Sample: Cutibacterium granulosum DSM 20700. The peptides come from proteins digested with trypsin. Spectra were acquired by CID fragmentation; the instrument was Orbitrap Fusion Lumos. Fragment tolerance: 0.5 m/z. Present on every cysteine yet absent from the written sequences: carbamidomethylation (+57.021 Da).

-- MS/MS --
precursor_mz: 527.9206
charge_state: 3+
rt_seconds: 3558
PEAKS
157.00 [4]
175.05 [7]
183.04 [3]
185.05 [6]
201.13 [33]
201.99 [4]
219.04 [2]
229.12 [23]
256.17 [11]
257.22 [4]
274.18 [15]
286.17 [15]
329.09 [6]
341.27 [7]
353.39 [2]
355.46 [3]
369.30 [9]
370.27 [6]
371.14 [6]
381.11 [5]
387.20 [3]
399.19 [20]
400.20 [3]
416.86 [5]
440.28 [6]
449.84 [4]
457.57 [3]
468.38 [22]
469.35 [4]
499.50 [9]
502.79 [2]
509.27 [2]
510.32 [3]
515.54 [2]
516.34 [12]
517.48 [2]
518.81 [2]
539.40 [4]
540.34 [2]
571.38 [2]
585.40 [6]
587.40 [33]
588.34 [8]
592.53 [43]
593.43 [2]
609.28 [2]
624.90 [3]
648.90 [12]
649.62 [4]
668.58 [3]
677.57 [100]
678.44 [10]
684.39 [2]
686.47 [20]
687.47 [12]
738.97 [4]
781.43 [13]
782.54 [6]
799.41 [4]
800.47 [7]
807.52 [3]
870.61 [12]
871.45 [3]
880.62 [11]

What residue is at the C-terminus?
Arginine, written R.

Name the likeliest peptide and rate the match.
DLGLWEDHTWGPR, probability 0.99

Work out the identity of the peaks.
677.57 y11++ | 592.53 y9++ | 201.13 a2 | 229.12 b2 | 399.19 b4 | 286.17 b3 | 648.90 y10++ | 499.50 y8++ | 175.05 y1 | 585.40 b5 | 329.09 y3 | 400.20 b4 M+1